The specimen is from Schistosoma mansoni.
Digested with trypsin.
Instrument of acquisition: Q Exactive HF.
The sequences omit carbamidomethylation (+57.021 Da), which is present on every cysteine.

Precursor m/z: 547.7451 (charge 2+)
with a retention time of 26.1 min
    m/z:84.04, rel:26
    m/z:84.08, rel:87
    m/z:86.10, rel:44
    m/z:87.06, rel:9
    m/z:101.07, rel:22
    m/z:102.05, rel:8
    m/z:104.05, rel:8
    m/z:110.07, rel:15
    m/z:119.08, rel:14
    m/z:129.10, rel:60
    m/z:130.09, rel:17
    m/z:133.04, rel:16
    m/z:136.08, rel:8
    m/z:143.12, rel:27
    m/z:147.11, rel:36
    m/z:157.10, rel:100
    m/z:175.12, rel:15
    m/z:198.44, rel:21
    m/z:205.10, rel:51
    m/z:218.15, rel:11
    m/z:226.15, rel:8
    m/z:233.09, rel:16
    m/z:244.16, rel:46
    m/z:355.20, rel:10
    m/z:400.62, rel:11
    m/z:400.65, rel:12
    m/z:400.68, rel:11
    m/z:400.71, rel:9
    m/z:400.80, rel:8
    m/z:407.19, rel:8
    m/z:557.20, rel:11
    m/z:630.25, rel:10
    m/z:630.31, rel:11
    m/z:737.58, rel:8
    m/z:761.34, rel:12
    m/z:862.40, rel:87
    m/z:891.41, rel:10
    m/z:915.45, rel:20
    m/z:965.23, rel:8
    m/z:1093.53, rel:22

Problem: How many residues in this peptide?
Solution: Length: 9 residues.

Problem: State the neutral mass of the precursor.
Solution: It comes to 1093.476 Da, via (m/z − 1.00728) × 2.

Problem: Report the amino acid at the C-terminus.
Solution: Lysine (K)

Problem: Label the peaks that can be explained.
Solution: y1 147.11 | y2 244.16 | y5 630.31 | y6 761.34 | y7 862.40 | b2 233.09 | y1-H2O 129.10 | y1-NH3 130.09 | y2-H2O 226.15 | y3-H2O 355.20 | a2 205.10 | E-H2O immonium 84.04 | K-NH3 immonium 84.08 | Q immonium 101.07 | E immonium 102.05 | M immonium 104.05

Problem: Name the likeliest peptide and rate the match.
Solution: TMTMQEEPK
Estimated confidence: 0.99

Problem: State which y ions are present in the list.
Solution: y1, y2, y5, y6 and y7.

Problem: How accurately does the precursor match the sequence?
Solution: The mass error is -2.5 ppm, as the calculated m/z is 547.7465.